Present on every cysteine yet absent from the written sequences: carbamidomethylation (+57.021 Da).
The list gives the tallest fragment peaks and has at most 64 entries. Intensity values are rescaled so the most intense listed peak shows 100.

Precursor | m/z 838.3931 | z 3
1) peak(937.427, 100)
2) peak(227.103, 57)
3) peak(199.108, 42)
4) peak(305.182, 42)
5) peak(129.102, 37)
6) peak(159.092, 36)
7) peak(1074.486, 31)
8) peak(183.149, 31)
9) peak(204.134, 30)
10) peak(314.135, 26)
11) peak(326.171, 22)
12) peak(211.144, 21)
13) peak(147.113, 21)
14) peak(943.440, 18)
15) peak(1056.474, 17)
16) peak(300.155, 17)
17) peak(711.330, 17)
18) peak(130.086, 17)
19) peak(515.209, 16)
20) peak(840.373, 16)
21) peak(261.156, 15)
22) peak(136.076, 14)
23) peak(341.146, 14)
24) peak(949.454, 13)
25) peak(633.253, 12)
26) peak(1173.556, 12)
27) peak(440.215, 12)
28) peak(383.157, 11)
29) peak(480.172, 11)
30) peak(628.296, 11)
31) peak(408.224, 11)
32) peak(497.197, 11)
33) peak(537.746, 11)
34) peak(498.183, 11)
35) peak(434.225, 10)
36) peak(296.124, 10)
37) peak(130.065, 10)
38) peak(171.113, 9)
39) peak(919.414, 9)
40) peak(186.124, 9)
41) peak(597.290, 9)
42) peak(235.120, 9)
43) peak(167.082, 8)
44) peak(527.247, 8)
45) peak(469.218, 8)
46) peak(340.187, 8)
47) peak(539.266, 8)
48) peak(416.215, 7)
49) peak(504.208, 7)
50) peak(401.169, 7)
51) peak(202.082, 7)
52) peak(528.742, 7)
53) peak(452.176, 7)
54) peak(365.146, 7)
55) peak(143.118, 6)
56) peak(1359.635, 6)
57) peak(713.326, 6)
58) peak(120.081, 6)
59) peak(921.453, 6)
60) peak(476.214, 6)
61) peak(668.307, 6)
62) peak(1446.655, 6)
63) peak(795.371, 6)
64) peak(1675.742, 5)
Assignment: IPESSNPLDNSWVHPENYETGK
Match probability: 0.99
Mods: none | Error: +2.7 ppm | Share of listed intensity explained: 82% | Bonds covered: 16 of 21 | Source protein: Tex protein, putative (TDE_1012, Q73NY8) | Protein positions: 557-578 | Observed mass: 2512.157 Da | Order taken from the database: I1-P2, S4-N6, P7-L8, D9-N10
Fragment annotation: 937.427 [y(8)] | 227.103 [int(PE)] | 199.108 [int(PE-CO)] | 305.182 [y(3)] | 129.102 [y(1)-H2O] | 159.092 [imm W] | 1074.486 [y(9)] | 183.149 [a(2)] | 204.134 [y(2)] | 314.135 [int(PES)] | 326.171 [int(PLD)] | 211.144 [b(2)] | 147.113 [y(1)] | 943.440 [y(16)^2] | 1056.474 [y(9)-H2O] | 711.330 [y(6)] | 130.086 [y(1)-NH3] | 515.209 [int(PESSN)] | 840.373 [y(7)] | 136.076 [imm Y] | 341.146 [int(PEN)] | 633.253 [int(PENYE)] | 1173.556 [y(10)] | 440.215 [int(NPLD)] | 628.296 [b(6)] | 537.746 [y(9)^2] | 434.225 [y(4)] | 296.124 [int(PES-H2O)] | 919.414 [y(8)-H2O] | 186.124 [y(2)-H2O] | 597.290 [y(5)] | 235.120 [int(HP)] | 527.247 [int(PLDNS)] | 469.218 [y(8)^2] | 340.187 [b(3)] | 416.215 [y(4)-H2O] | 504.208 [int(PENY)] | 401.169 [int(PESS)] | 202.082 [int(SN)] | 528.742 [y(9)-H2O^2] | 1359.635 [y(11)] | 713.326 [int(PLDNSW)] | 1446.655 [y(12)] | 1675.742 [y(14)]

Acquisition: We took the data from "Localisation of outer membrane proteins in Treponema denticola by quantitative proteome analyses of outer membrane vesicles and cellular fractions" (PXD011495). This sample is of Treponema denticola ATCC 35405 origin. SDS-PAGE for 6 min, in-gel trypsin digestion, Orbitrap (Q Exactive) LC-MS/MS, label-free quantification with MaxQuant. Conditions of this sample: strain: ATCC 35405. Proteolytic enzyme: trypsin. Instrument: Q Exactive, HCD.